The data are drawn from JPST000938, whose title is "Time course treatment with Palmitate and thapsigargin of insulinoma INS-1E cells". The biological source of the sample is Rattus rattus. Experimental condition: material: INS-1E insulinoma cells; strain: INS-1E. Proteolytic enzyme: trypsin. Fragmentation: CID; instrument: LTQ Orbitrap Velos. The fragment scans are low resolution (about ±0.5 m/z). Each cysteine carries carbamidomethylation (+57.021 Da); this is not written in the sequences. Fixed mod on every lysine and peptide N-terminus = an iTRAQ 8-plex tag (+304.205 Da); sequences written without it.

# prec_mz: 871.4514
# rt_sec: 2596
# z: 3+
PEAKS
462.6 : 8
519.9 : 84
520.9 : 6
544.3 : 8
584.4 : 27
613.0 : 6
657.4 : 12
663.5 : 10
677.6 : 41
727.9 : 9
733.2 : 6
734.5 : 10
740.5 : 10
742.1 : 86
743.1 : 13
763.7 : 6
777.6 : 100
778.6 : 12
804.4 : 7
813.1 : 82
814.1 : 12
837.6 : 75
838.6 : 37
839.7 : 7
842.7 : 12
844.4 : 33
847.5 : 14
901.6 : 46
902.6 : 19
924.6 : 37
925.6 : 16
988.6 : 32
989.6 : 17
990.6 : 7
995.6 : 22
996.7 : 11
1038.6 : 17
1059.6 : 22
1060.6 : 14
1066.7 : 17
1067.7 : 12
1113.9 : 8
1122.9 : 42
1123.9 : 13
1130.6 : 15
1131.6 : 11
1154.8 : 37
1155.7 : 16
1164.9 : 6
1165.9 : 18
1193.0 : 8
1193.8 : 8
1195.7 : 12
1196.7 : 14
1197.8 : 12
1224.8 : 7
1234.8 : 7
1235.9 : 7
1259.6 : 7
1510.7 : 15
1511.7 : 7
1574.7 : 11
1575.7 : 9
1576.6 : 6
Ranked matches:
- GKEDEGEEAASPM(+15.99)LQIQR (confidence 99%)
Formula: C95[13C]14H182N30[15N]2O39S; Calculated monoisotopic mass: 2611.3373 Da; Matched intensity: 54%; Bond coverage: 11 of 17; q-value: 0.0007; Observed mass: 2611.332 Da
Peaks accounted for:
- b3++, 462.6
- b4++, 519.9
- y4, 544.3
- b5++, 584.4
- b6++, 613.0
- y5, 657.4
- b7++, 677.6
- b8++, 742.1
- b9++, 777.6
- b10++, 813.1
- b11-H2O++, 847.5
- y7, 901.6
- y7 M+1, 902.6
- y8, 988.6
- y8 M+1, 989.6
- b4, 1038.6
- y9, 1059.6
- y9 M+1, 1060.6
- y10, 1130.6
- y10 M+1, 1131.6
- a6, 1196.7
- b6, 1224.8
- y11, 1259.6
- y14, 1574.7
- y14 M+1, 1575.7